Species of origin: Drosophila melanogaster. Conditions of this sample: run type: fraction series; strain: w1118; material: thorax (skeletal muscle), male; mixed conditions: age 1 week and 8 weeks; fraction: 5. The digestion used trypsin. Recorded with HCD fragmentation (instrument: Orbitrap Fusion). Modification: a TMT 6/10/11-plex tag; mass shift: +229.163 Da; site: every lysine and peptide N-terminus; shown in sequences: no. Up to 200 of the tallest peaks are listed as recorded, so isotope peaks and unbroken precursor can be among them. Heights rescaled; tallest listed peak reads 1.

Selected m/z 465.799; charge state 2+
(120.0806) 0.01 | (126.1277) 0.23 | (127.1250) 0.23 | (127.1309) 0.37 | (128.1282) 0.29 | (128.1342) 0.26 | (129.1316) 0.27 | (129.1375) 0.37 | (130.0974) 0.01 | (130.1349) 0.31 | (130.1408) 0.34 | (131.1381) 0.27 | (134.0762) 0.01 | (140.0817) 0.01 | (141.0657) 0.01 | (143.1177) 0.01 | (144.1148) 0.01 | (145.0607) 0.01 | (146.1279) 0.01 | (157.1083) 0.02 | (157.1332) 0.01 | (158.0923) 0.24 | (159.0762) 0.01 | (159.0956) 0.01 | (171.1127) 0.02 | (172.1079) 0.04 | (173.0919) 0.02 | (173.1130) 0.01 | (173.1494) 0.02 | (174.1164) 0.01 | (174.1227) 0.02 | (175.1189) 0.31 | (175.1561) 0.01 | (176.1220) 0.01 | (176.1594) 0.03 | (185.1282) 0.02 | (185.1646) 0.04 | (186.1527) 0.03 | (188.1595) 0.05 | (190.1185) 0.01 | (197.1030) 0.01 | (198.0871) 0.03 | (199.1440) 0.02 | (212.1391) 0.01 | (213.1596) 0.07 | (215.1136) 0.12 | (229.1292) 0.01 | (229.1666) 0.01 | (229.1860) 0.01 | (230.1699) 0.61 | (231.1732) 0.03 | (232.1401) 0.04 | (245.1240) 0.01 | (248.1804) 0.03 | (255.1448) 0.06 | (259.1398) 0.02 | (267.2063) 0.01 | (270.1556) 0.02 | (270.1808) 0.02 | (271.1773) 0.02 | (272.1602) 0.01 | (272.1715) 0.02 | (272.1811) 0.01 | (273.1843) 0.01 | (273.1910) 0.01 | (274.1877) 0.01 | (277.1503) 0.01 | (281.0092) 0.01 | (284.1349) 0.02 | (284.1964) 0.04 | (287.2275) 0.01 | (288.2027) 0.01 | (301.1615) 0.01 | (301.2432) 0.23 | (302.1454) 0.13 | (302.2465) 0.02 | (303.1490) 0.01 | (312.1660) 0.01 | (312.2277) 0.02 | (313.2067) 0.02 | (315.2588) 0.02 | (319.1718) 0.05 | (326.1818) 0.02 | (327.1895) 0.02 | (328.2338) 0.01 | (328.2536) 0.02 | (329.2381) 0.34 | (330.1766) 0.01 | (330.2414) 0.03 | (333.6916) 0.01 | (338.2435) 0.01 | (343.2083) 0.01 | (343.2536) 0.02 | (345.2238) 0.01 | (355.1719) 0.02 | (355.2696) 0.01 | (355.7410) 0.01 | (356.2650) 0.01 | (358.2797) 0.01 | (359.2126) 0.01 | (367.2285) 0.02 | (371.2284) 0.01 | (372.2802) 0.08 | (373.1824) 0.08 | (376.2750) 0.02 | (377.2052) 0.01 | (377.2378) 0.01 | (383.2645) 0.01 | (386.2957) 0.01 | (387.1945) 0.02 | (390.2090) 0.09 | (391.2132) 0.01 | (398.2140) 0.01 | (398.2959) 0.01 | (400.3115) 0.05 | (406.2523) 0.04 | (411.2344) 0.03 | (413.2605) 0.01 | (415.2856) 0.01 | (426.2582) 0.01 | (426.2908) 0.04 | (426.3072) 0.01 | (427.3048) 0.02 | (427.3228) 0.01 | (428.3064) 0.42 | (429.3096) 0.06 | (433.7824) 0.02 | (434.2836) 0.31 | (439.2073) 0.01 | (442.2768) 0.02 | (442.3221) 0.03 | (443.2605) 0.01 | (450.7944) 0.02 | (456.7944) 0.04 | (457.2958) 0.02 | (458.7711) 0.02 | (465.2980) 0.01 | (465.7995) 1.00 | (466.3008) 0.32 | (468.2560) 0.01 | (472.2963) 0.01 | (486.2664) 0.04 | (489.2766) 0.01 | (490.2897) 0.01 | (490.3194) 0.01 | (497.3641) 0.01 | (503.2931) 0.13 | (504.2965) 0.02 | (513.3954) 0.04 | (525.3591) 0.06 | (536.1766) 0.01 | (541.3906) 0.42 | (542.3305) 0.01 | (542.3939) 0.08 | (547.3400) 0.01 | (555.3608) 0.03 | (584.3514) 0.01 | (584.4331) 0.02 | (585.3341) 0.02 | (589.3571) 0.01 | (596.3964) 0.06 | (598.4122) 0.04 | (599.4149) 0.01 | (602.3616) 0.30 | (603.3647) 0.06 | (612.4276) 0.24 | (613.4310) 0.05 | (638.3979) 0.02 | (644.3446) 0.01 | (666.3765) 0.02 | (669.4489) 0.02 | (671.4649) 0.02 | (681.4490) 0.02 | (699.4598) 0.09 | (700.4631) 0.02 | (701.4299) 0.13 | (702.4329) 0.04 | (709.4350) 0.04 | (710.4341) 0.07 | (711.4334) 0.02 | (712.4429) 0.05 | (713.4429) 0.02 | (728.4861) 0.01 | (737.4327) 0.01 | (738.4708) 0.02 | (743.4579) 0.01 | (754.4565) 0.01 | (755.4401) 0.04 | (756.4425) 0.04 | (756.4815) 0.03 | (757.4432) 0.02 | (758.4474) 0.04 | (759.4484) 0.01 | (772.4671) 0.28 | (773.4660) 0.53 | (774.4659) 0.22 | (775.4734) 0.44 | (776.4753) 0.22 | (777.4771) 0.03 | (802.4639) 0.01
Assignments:
mz,ion
175.1189,y1
232.1401,y2
319.1718,y3
390.2090,y4
503.2931,y5
602.3616,y6
329.2381,b1
428.3064,b2
541.3906,b3
612.4276,b4
699.4598,b5
756.4815,b6
157.1083,y1-18
158.0923,y1-17
215.1136,y2-17
301.1615,y3-18
302.1454,y3-17
373.1824,y4-17
486.2664,y5-17
584.3514,y6-18
585.3341,y6-17
681.4490,b5-18
738.4708,b6-18
301.2432,a1
400.3115,a2
513.3954,a3
584.4331,a4
671.4649,a5
728.4861,a6
456.7944,precursor-18^2+
465.7995,precursor^2+
141.0657,int. AS-18
145.0607,int. SG
157.1332,int. LA-28
159.0762,int. AS
185.1282,int. LA
185.1646,int. VL-28
213.1596,int. VL
272.1602,int. LAS
284.1964,int. VLA
371.2284,int. VLAS
230.1699,cleaved tag
126.1277,tag reporter
127.1250,tag reporter
127.1309,tag reporter
128.1282,tag reporter
128.1342,tag reporter
129.1316,tag reporter
129.1375,tag reporter
130.1349,tag reporter
130.1408,tag reporter
131.1381,tag reporter
159.0956,y1-17 isotope
176.1220,y1 isotope
231.1732,cleaved tag isotope
302.2465,a1 isotope
303.1490,y3-17 isotope
330.2414,b1 isotope
391.2132,y4 isotope
429.3096,b2 isotope
457.2958,precursor-18^2+ isotope
466.3008,precursor^2+ isotope
504.2965,y5 isotope
542.3939,b3 isotope
603.3647,y6 isotope
613.4310,b4 isotope
700.4631,b5 isotope
Assignment: VVLASGR - 95%
Modifications: only the fixed ones
Calculated mass: 929.5861 Da
Bonds covered: 6 of 6
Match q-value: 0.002
Precursor neutral mass: 929.583 Da